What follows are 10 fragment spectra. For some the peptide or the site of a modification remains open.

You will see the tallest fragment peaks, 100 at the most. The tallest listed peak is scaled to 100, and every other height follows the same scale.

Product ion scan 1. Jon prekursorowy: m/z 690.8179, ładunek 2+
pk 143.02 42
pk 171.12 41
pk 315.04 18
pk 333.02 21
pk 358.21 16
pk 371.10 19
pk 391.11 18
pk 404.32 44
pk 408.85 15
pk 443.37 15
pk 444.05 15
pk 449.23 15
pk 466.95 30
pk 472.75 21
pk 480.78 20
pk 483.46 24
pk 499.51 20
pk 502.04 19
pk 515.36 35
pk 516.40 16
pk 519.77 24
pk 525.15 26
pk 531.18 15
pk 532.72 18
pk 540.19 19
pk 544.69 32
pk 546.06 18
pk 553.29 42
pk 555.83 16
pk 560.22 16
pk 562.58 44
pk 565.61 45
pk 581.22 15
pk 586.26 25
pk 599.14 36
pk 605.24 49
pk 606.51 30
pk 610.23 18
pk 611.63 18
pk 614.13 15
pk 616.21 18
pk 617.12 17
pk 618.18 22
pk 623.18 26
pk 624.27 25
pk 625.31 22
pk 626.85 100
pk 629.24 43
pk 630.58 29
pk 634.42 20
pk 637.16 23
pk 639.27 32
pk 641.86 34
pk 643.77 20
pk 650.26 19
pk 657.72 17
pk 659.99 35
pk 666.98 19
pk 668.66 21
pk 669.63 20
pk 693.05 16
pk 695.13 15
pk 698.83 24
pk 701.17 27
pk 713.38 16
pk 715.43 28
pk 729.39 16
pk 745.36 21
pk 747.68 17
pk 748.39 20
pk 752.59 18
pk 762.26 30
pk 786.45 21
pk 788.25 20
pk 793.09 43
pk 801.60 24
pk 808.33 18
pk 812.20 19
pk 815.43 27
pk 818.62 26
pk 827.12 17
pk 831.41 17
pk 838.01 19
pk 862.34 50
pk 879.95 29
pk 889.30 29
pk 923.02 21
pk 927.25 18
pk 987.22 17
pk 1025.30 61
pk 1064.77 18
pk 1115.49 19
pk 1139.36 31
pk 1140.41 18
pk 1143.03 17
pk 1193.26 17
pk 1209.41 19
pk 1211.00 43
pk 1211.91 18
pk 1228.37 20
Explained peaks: 562.58 is b4, 1211.00 is y10, 641.86 is parent-98^2+, 748.39 is y6, 634.42 is y5, 1211.91 is y10 iso1, 747.68 is b6
First choice: K(ac)PLT(ph)ANDWASR
Certainty: more likely than not
Also possible: (ac)-KPLT(ph)ANDWASR - less likely

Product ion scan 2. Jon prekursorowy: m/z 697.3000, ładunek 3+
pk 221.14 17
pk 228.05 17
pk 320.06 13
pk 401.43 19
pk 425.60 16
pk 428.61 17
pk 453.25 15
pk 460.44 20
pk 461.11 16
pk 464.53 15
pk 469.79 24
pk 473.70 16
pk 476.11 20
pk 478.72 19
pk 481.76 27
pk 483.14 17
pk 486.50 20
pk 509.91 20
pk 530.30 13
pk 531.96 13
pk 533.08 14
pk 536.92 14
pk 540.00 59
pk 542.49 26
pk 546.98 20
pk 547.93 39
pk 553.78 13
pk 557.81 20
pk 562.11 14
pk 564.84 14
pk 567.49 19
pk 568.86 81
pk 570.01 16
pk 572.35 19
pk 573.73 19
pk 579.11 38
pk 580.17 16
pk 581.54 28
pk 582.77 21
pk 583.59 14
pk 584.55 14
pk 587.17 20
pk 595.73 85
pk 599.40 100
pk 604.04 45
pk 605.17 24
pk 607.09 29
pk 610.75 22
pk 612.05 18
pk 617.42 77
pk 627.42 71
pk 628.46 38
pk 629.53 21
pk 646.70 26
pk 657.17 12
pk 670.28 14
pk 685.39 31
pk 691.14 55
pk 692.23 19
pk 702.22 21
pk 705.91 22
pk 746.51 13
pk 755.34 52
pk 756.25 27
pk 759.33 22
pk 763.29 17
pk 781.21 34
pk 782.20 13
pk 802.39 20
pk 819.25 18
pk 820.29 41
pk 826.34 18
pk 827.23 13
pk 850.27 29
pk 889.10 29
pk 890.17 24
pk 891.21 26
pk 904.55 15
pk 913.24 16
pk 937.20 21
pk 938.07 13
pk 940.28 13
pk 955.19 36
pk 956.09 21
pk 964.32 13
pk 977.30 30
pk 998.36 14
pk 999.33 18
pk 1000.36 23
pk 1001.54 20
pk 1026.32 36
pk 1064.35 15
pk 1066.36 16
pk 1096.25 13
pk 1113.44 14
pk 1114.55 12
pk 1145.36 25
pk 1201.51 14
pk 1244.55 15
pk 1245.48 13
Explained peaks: 691.14 is y7, 604.04 is y6, 579.11 is b5, 1026.32 is b10, 955.19 is b9, 781.21 is b7, 977.30 is y10, 605.17 is y6 iso1, 956.09 is b9 iso1, 937.20 is b9-18, 587.17 is y6-17, 692.23 is y7 iso1, 819.25 is y8, 228.05 is y2-18, 580.17 is b5 iso1, 1064.35 is y11, 562.11 is b5-17, 533.08 is y11^2+, 320.06 is b2, 938.07 is b9-18 iso1, 782.20 is b7 iso1
First choice: RYSGDSDSSASSAQSGPM(ox)GAR
Certainty: almost certain
Molecular formula: C80H128N28O36S; Residues the ladder does not order: R1-Y2, S3-D5, S6-D7, S12-A13, G16-R21

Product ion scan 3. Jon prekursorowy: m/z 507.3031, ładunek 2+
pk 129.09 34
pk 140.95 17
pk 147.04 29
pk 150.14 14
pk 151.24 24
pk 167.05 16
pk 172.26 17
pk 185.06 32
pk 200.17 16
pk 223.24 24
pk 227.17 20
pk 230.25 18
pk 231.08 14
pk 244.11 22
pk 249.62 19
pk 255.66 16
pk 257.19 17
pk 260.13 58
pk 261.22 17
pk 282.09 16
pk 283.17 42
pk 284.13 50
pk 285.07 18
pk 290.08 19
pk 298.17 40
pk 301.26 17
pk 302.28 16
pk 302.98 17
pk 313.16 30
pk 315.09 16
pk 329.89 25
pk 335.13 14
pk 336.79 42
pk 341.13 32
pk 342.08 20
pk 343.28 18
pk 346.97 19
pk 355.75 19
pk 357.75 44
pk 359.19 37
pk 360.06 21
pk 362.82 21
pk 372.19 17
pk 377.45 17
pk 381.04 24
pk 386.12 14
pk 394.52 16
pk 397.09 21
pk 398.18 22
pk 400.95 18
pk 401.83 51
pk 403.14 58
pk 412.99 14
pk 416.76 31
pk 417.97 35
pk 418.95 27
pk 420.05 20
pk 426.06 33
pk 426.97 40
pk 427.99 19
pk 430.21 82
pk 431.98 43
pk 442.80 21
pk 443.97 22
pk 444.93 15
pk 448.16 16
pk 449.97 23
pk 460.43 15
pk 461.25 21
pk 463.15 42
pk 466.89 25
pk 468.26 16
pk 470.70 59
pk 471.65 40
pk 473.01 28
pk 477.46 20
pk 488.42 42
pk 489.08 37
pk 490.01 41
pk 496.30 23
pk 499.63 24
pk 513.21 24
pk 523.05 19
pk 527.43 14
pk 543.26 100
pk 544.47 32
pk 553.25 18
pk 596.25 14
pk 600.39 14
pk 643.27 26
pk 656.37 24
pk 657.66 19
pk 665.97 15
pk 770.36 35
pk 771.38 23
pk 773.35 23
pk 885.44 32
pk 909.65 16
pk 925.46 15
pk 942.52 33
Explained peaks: 543.26 is y4, 430.21 is y3, 284.13 is y2-18, 770.36 is y6, 129.09 is b2, 942.52 is y8, 885.44 is y7, 771.38 is y6 iso1, 244.11 is b3
First choice: AGDVKLQLK(ac)
Certainty: more likely than not
Also possible: AGDVK(ac)LQLK - less likely

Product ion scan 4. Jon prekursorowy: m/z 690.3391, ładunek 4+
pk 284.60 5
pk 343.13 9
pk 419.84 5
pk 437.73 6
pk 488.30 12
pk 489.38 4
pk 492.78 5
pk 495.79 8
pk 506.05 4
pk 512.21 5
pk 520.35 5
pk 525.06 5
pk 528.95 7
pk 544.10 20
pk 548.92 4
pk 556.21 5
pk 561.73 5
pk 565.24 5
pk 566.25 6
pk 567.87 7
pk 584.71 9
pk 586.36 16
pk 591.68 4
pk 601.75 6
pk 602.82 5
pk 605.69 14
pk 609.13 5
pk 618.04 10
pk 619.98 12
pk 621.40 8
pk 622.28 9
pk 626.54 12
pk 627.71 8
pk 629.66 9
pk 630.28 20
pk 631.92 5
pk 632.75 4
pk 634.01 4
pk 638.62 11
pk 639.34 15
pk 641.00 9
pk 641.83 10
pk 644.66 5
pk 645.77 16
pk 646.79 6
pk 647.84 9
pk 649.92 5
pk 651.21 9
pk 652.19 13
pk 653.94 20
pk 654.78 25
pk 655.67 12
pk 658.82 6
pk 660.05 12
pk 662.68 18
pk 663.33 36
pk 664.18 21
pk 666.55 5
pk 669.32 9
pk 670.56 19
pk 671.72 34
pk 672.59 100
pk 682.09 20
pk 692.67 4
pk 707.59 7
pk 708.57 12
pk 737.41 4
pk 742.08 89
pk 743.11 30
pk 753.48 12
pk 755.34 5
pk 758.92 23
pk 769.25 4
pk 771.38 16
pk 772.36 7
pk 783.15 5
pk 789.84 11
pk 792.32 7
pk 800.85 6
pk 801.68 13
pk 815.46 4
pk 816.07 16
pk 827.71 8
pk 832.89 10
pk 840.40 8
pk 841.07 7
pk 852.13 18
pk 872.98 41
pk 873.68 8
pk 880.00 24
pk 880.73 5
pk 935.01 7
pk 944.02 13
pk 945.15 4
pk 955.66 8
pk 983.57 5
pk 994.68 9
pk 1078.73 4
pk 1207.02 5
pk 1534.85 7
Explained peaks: no ion series assigned
First choice: no peptide assigned

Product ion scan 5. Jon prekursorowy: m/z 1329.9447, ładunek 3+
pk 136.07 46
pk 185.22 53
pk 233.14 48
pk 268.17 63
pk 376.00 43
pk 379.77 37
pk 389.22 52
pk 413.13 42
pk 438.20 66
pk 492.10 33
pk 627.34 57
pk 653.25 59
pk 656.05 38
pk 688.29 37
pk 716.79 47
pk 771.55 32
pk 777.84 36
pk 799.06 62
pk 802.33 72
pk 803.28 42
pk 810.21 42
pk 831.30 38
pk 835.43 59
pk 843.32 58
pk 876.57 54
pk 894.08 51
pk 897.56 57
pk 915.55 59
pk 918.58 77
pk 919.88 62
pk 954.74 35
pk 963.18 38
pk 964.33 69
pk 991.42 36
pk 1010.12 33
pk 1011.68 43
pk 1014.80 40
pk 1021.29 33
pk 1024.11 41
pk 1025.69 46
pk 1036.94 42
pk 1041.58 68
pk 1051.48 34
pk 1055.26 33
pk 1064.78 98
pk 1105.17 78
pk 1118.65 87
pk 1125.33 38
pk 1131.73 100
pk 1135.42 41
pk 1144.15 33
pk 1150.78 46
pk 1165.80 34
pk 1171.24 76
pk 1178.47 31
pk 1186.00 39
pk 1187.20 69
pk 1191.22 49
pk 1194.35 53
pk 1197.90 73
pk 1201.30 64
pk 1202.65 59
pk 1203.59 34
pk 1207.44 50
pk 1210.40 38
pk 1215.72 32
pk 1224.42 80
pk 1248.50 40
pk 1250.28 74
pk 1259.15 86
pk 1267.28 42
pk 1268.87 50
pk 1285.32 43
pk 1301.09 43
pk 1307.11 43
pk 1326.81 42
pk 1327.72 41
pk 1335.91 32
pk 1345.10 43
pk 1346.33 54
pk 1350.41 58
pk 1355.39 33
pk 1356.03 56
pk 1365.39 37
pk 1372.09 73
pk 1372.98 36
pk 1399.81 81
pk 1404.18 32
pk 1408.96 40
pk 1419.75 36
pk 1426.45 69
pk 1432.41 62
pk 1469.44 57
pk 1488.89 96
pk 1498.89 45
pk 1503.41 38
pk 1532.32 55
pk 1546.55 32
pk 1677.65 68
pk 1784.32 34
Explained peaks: no ion series assigned
First choice: none found

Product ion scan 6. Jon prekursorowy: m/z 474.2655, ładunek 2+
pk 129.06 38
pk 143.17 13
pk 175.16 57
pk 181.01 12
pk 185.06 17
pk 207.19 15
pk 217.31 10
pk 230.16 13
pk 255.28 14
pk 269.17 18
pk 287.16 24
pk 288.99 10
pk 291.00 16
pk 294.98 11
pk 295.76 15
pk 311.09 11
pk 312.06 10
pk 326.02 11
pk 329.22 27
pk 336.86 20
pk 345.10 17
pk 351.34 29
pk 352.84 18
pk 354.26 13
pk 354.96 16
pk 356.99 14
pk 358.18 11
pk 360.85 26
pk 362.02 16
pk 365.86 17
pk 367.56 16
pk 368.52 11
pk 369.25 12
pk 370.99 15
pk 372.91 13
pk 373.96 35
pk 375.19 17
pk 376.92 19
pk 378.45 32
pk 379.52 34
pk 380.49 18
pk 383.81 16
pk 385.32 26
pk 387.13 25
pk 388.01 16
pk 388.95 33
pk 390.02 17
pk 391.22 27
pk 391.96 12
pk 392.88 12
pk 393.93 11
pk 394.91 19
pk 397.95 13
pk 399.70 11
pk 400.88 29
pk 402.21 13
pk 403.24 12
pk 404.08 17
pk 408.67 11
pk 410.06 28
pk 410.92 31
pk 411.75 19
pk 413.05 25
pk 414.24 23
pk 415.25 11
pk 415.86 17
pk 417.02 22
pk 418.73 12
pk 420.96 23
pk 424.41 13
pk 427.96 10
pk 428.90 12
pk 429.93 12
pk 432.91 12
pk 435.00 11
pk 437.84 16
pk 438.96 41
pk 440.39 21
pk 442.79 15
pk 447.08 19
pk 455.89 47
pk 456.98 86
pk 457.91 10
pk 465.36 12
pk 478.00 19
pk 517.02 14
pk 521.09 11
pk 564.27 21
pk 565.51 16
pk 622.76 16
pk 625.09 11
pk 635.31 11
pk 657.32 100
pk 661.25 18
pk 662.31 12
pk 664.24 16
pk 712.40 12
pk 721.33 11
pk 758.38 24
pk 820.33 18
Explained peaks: no ion series assigned
First choice: unknown

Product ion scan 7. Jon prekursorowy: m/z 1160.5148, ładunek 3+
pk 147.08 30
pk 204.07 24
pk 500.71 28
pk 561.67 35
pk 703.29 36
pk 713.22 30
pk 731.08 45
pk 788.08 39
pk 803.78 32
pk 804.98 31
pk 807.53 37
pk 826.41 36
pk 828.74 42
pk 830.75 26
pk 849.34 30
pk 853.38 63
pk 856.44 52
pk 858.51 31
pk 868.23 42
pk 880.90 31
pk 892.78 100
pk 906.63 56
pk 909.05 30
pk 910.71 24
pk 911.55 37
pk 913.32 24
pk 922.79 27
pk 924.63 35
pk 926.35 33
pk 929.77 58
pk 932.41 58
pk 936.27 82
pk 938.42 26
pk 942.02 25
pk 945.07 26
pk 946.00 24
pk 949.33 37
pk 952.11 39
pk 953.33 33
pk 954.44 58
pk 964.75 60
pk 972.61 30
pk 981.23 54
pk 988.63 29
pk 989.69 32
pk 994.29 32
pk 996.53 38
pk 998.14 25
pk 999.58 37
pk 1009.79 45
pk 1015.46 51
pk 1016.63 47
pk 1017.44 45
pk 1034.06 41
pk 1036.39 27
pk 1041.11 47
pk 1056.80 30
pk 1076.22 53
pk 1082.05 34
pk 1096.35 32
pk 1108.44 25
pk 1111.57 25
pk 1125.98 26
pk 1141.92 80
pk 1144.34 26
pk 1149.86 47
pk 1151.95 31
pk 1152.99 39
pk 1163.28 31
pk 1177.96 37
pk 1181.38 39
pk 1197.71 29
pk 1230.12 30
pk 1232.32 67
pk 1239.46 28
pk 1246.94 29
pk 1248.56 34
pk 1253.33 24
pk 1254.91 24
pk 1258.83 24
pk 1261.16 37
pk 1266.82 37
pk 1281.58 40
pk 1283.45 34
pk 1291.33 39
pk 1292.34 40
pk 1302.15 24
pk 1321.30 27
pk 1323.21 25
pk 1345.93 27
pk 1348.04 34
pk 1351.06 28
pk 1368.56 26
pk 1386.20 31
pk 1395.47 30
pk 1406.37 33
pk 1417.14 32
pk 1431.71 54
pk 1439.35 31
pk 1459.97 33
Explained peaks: no ion series assigned
First choice: none found

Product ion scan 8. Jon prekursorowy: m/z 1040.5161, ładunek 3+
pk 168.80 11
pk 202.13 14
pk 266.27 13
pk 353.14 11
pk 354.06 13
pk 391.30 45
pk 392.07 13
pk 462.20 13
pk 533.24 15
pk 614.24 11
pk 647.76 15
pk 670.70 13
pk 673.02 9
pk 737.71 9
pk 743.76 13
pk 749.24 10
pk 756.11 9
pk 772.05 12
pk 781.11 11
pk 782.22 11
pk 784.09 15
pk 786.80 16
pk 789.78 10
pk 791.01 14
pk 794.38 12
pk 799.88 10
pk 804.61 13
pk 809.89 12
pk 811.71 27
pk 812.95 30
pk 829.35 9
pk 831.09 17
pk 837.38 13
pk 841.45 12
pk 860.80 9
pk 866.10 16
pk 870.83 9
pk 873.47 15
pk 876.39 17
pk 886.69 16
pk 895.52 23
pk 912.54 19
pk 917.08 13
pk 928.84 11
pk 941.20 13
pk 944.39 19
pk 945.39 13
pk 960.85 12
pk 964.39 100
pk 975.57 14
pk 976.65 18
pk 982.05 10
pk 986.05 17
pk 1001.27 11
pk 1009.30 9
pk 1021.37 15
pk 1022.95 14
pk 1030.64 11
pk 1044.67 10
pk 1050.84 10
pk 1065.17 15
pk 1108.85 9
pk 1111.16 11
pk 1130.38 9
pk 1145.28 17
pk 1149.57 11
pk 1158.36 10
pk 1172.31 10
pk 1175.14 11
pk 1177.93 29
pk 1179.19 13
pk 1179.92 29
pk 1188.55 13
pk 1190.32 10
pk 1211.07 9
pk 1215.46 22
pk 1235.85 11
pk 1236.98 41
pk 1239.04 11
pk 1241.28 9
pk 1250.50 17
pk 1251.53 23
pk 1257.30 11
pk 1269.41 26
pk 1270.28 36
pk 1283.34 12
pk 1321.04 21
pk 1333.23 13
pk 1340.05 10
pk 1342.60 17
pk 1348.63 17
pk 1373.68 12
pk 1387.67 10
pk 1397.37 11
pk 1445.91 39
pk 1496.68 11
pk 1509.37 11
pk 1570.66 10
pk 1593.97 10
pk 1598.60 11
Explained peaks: no ion series assigned
First choice: unknown

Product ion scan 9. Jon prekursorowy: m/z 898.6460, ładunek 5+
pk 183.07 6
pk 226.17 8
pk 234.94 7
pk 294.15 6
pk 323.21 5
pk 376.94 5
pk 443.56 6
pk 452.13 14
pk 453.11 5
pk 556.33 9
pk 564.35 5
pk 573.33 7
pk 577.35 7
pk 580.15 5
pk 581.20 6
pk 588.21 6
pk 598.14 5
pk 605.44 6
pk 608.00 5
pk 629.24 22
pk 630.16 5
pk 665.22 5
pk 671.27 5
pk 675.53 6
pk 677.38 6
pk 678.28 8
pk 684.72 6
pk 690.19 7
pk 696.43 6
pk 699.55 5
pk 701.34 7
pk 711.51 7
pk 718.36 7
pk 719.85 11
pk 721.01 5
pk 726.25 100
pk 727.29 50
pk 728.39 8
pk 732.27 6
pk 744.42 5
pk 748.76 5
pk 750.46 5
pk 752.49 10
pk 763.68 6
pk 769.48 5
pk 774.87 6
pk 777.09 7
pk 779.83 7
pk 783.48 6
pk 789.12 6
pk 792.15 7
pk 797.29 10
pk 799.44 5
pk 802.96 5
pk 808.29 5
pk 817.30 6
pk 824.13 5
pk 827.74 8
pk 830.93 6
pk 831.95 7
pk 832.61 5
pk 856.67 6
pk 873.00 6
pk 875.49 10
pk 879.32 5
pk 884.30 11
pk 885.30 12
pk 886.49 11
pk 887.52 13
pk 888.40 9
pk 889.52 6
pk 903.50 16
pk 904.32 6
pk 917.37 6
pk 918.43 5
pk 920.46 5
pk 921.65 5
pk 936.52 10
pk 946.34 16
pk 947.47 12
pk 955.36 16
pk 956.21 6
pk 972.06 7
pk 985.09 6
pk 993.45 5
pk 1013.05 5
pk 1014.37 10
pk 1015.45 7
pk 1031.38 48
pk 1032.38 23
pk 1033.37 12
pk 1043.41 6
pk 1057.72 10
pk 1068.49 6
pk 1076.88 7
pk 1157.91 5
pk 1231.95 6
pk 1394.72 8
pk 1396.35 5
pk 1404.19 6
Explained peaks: no ion series assigned
First choice: not identified

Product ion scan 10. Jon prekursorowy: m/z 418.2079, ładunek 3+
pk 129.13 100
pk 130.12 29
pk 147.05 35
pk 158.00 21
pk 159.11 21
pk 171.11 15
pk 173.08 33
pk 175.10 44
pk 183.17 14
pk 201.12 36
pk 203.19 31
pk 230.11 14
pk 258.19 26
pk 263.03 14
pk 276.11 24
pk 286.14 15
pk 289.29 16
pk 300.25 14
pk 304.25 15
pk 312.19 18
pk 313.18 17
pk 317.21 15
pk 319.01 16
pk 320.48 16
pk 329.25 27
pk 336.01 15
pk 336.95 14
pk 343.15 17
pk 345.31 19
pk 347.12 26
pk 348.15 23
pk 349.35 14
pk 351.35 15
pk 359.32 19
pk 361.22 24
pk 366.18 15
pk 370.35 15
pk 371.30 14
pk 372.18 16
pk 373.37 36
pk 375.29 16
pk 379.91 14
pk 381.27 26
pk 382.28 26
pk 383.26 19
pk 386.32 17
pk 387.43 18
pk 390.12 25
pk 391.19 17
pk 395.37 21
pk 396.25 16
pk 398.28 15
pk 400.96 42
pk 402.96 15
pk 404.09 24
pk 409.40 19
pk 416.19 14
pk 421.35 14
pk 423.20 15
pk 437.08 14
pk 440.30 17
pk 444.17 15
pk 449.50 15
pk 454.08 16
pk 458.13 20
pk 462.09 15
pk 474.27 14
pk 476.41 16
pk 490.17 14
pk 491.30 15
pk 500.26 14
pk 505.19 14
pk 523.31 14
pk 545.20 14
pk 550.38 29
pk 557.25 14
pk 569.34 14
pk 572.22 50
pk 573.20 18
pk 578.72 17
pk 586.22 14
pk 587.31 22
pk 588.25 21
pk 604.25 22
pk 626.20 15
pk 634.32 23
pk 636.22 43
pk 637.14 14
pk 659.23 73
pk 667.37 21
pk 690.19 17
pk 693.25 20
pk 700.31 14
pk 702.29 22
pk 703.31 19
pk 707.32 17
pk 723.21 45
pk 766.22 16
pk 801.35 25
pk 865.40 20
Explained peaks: no ion series assigned
First choice: unassigned

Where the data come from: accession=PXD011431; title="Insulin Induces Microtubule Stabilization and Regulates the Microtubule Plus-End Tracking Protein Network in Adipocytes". Species in the dataset: Rattus norvegicus and Mus musculus. Immunoprecipitation, SDS-PAGE with Coomassie stain; interactome lanes cut into seven slices or single protein bands excised; in-gel trypsin digestion, C18 desalting; LC-MS/MS on Orbitrap Elite and Orbitrap Fusion Lumos. Fragments were measured at unit resolution, so match them within 0.5 m/z.